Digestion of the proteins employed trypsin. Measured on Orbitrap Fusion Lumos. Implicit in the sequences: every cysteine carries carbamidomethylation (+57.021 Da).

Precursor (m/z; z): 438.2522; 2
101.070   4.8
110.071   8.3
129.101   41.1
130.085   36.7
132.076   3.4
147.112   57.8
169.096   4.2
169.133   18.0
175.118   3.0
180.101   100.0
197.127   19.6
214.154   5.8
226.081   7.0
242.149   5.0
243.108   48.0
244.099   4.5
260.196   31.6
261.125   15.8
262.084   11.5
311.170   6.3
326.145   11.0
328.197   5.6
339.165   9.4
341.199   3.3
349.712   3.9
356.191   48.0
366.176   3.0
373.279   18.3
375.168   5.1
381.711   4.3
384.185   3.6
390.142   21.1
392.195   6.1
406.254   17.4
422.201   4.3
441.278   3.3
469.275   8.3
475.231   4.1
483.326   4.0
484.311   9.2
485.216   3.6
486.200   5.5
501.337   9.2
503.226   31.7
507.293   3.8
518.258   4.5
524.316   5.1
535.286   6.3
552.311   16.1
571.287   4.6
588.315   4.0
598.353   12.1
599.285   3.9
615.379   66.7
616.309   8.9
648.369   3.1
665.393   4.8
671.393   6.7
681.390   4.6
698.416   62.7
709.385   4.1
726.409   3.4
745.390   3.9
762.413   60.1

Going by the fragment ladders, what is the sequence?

The precursor at m/z 438.2522, charge 2+, has a neutral mass of 874.490 Da.

y ladder as read from the C-terminus, with water plus a proton (19.018) as the base:
y1 147.112: +128.094 = K
y2 260.196: +113.084 = L/I
y3 373.279: +113.083 = L/I
y4 501.337: +128.058 = Q
y5 615.379: +114.042 = N
y6 762.413: +147.034 = M(+15.99)
Delta mass, final y ion to intact peptide (MH+): 113.08 = L/I

The b series goes from the N-terminus, and its starting value is a proton (1.007):
b2 261.125: +260.118 = possibly L/I + M(+15.99), or P + Y
b3 375.168: +114.043 = N
b4 503.226: +128.058 = Q
b5 616.309: +113.083 = L/I
Whole peptide (MH+, less water) minus the last b ion: 241.18 = possibly K + L/I

Answer: the peptide is LM[Oxidation]NQLLK, with calculated mass 874.495 Da. The ladders do not distinguish L from I.

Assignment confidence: 0.99
Assigned peaks: 615.379 = y_5 | 698.416 = y_6-CH4SO | 762.413 = y_6 | 147.112 = y_1 | 356.191 = NQL internal | 129.101 = y_1-H2O | 130.085 = y_1-NH3 | 503.226 = b_4 | 260.196 = y_2 | 390.142 = M[Oxidation]NQ internal | 197.127 = b_2-CH4SO | 373.279 = y_3 | 406.254 = prec-CH4SO++ | 552.311 = b_5-CH4SO | 261.125 = b_2 | 598.353 = y_5-NH3 | 484.311 = y_4-NH3 | 501.337 = y_4 | 616.309 = b_5 | 469.275 = NQLL internal | 311.170 = b_3-CH4SO | 486.200 = b_4-NH3 | 375.168 = b_3 | 665.393 = b_6-CH4SO | 101.070 = Imm-Q | 381.711 = y_6++ | 475.231 = a_4 | 588.315 = a_5 | 483.326 = y_4-H2O | 745.390 = y_6-NH3 | 349.712 = y_6-CH4SO++ | 599.285 = b_5-NH3 | 485.216 = b_4-H2O